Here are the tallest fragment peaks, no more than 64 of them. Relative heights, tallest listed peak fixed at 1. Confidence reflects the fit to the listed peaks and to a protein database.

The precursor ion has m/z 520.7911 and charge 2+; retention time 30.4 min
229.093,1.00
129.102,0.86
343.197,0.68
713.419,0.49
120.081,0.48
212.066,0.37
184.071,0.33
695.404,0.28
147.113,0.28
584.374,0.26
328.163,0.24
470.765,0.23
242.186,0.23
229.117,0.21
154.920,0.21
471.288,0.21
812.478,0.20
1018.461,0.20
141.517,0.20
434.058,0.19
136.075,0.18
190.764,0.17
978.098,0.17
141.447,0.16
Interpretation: NNVEIKPNL
Posterior probability: 0.99
Alternatives: nothing close
PTMs: none | Theoretical neutral mass: 1039.5662 Da | Mass error: +1.4 ppm | Bond coverage: 5 of 8 | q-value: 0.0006 | From protein: Beta-Casp domain-containing protein (ints-9, Q95ZM2) | Location: 638-646 | Residues the ladder does not order: P7-L9
What each peak is: {"212.066": "b2-NH3", "229.093": "b2", "229.117": "y2-NH3", "242.186": "int IK", "328.163": "b3", "343.197": "y3", "471.288": "y4", "584.374": "y5", "695.404": "y6-H2O", "713.419": "y6", "812.478": "y7"}

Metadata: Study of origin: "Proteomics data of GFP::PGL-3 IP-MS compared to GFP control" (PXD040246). Biological source: Caenorhabditis elegans. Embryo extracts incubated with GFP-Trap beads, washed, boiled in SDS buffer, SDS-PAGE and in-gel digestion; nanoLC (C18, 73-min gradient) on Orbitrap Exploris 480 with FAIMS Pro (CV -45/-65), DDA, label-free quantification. Sample details: material: embryos; treatment: heat stress (26 °C); extract: GFP-Trap immunoprecipitation. Digestion enzyme: trypsin. MS instrument: Orbitrap Exploris 480 | fragmentation: HCD.